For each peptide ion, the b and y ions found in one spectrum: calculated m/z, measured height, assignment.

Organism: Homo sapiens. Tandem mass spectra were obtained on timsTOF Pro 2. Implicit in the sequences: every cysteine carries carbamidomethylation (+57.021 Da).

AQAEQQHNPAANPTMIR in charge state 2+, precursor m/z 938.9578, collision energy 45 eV
[802.4240,100.0] = y7
[656.2998,69.3] = b6
[617.3439,65.0] = y5
[970.5139,61.4] = y9
[907.4017,57.1] = b8
[873.4611,52.1] = y8
[1349.6743,49.3] = y12
[528.2413,44.3] = b5
[1260.5715,43.6] = b12
[793.3588,36.4] = b7
[731.3868,16.4] = y6

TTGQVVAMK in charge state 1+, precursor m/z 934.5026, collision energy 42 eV
[732.4073,100.0] = y7
[388.1827,96.7] = b4
[448.2588,75.4] = y4
[657.3566,75.4] = b7
[487.2511,74.6] = b5
[833.4550,70.5] = y8
[788.3971,61.5] = b8
[547.3272,37.7] = y5

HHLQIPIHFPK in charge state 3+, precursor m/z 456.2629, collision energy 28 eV
[516.2678,100.0] = b4
[315.1795,99.4] = b5^2
[275.1251,67.4] = b2
[391.2340,62.3] = y3
[738.4297,56.1] = y6
[369.7185,54.4] = y6^2
[363.7059,51.6] = b6^2
[388.2092,50.1] = b3
[258.6375,48.4] = b4^2
[629.3518,42.8] = b5
[641.3770,32.0] = y5
[528.2929,28.9] = y4
[726.4045,22.7] = b6
[839.4886,15.9] = b7
[1092.6564,12.5] = y9
[851.5138,5.1] = y7

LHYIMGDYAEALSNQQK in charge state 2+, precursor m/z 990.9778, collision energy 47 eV
[414.2136,100.0] = b3
[517.2729,72.1] = y4
[1454.6581,58.9] = y13
[717.3890,48.8] = y6
[604.3049,45.0] = y5
[251.1503,41.9] = b2
[830.3865,41.5] = b7
[527.2977,34.1] = b4
[988.5058,32.9] = y9
[658.3381,32.2] = b5
[917.4687,28.7] = y8
[993.4499,27.5] = b8
[715.3596,27.1] = b6
[403.2299,26.7] = y3
[1193.5295,26.0] = b10
[1151.5691,25.2] = y10
[1323.6176,25.2] = y12
[788.4261,21.3] = y7
[1064.4869,21.3] = b9
[1266.5961,21.3] = y11
[1377.6508,12.4] = b12

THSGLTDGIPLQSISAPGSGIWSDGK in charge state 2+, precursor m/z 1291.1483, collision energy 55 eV
[882.4316,100.0] = b9
[592.2725,73.5] = y5
[319.1612,60.9] = y3
[1003.4843,53.7] = y10
[597.2991,51.7] = b6
[1161.5535,51.7] = y12
[1220.6270,48.3] = b12
[1699.8650,47.7] = y17
[1274.6376,47.0] = y13
[712.3260,43.0] = b7
[849.4101,37.1] = y8
[1420.7430,34.4] = b14
[1074.5215,33.1] = y11
[1361.6696,19.9] = y14
[406.1932,15.9] = y4
[1578.8123,13.2] = b16